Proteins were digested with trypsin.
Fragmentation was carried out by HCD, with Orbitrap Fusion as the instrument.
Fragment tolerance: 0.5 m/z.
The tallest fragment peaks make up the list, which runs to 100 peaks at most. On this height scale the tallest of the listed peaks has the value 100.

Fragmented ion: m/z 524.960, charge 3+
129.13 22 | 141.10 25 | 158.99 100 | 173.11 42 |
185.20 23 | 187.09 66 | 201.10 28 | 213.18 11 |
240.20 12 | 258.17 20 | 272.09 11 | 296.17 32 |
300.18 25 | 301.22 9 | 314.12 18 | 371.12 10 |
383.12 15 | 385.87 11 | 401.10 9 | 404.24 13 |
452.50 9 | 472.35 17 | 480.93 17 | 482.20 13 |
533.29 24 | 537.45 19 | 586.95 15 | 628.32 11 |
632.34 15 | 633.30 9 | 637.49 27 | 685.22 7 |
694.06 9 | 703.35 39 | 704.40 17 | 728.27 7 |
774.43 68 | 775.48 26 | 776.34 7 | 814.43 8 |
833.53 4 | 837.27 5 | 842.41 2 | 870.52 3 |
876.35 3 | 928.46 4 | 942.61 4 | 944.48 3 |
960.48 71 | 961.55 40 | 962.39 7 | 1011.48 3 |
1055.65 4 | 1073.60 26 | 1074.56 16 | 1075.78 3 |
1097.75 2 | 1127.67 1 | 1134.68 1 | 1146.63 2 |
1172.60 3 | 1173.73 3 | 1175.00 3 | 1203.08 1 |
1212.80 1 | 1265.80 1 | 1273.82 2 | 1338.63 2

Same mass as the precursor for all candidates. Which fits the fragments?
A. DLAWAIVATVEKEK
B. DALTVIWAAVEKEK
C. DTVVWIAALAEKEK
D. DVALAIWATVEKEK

The answer is B. A count of matched b and y ions gives 7 for A, 18 for B, 2 for C and 4 for D.

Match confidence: 99%
Explained peaks: 129.13 y1-H2O; 158.99 imm. W; 187.09 b2; 201.10 b4 2+; 258.17 y2-H2O; 272.09 a3; 300.18 b3; 383.12 b4-H2O; 401.10 b4; 404.24 y3; 480.93 y8 2+; 482.20 b5-H2O; 533.29 y4; 537.45 y9 2+; 586.95 y10 2+; 628.32 y11-H2O 2+; 632.34 y5; 637.49 y11 2+; 694.06 y12 2+; 703.35 y6; 704.40 y6 isotope; 774.43 y7; 775.48 y7 isotope; 870.52 b8; 960.48 y8; 961.55 y8 isotope; 1055.65 y9-H2O; 1073.60 y9; 1074.56 y9 isotope; 1172.60 y10; 1273.82 y11